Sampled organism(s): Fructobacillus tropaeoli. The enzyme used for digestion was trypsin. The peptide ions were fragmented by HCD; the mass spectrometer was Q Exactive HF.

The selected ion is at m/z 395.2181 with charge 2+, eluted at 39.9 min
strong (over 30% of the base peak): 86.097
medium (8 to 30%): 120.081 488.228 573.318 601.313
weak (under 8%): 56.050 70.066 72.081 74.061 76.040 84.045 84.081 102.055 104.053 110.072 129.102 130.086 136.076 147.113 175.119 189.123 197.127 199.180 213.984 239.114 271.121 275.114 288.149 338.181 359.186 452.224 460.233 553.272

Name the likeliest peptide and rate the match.
MRAELLG (confident)

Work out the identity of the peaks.
86.097 immonium L/I; 488.228 b4; 601.313 b5; 573.318 a5; 189.123 y2; 76.040 y1; 460.233 a4; 84.045 immonium E-H2O; 271.121 b2-NH3; 288.149 b2; 104.053 immonium M; 102.055 immonium E; 359.186 b3

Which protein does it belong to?
ATP synthase subunit delta (atpH, A0A3F3HAQ3), residues 174 to 180.

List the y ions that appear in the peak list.
y1 and y2.